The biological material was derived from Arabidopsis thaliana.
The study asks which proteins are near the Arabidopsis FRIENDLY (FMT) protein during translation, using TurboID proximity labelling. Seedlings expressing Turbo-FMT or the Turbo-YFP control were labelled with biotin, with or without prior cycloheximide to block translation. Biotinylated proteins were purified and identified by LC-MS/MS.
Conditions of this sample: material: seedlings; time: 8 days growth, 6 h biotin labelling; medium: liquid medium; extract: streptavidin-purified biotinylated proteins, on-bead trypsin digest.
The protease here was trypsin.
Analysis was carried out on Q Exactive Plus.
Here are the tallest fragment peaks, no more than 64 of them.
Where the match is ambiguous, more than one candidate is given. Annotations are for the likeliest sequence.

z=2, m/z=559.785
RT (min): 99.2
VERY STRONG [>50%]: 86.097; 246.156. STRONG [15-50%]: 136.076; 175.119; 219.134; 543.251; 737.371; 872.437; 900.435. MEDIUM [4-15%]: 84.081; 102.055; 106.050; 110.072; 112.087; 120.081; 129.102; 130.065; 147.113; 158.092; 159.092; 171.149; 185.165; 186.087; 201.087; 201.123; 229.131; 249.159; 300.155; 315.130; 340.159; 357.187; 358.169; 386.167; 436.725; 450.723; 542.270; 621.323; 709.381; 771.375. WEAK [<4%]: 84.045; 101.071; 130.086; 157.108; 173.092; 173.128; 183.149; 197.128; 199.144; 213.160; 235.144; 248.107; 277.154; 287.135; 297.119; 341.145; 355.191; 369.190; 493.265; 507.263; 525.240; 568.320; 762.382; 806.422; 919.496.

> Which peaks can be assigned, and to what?
y1 +S 106.050
y2 +L 219.134
y6 762.382
b2 +AE 201.087
b3 +R 357.187
b6 +PPW 737.371
b6 2+ 369.190
b7 +Y 900.435
b7 2+ 450.723
b8 2+ +L 507.263
y2-H2O 201.123
b3-NH3 340.159
a2 173.092
a6 709.381
a7 872.437
int. YL-CO 249.159
int. YL 277.154
imm(E-H2O) 84.045
imm(L/I) 86.097
imm(E) 102.055
imm(R-NH3) 112.087
imm(Y) 136.076
imm(W) 159.092

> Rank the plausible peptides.
AERPPWYLS 95%

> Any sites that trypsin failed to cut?
Zero missed sites.

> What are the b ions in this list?
b2, b3, b6, b7 and b8.